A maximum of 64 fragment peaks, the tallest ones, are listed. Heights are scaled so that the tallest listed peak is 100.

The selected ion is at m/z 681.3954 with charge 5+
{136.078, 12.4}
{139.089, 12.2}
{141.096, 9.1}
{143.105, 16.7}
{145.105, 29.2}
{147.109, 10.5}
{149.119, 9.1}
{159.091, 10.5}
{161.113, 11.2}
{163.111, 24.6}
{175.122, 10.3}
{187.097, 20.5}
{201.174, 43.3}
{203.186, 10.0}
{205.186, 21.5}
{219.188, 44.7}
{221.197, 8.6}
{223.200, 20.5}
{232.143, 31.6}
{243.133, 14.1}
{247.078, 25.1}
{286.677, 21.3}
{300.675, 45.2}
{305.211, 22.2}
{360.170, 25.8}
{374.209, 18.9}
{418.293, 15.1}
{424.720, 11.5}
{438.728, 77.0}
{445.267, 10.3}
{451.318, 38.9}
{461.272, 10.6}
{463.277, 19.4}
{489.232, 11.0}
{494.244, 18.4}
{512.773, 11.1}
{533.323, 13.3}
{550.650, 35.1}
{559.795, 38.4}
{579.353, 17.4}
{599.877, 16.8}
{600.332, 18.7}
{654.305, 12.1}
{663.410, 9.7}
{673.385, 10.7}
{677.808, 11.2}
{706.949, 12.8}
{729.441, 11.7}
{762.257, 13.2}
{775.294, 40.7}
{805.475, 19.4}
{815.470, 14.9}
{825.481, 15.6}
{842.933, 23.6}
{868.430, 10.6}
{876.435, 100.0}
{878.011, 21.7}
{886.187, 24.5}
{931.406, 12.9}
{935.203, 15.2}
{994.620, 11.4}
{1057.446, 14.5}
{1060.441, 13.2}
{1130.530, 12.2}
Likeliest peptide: (itraq8)-GTHFEIEVK(itraq8)PEDTISEVK(itraq8)K(itraq8)
Estimated confidence: very high
Not ruled out: none
Modified residues: an iTRAQ 8-plex tag on the N-terminus, an iTRAQ 8-plex tag on K9, an iTRAQ 8-plex tag on K18 and an iTRAQ 8-plex tag on K19
Elemental formula: C125[13C]28H252N36[15N]4O45
Mass error: -2.2 ppm
Share of listed intensity explained: 42%
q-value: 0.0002
Source protein: Ubiquitin receptor RAD23 (Lalb_Chr21g0308981, A0A6A4NF66)
Protein positions: 10-28
Measured neutral mass: 3401.941 Da
Order not shown by the fragments: G1-T2, P10-D12, T13-I14, S15-K18
Fragment ions:
451.318: y1
599.877: y5 2+
706.949: y7 2+
729.441: y11 3+
805.475: y13 3+
886.187: y15 3+
935.203: y16 3+
463.277: b2
600.332: b3
300.675: b3 2+
374.209: b4 2+
876.435: b5
438.728: b5 2+
559.795: b7 2+
825.481: b9 2+
550.650: b9 3+
445.267: b2-H2O
677.808: p-H2O 5+
305.211: intact tag

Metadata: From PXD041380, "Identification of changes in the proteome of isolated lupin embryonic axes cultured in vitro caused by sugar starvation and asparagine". Species listed for the study: Lupinus albus and Lupinus mutabilis. Sample details: material: embryonic axes; time: 96 h in vitro culture; medium: Heller medium. Proteins were subjected to digestion with trypsin. For these measurements the instrument was Q Exactive.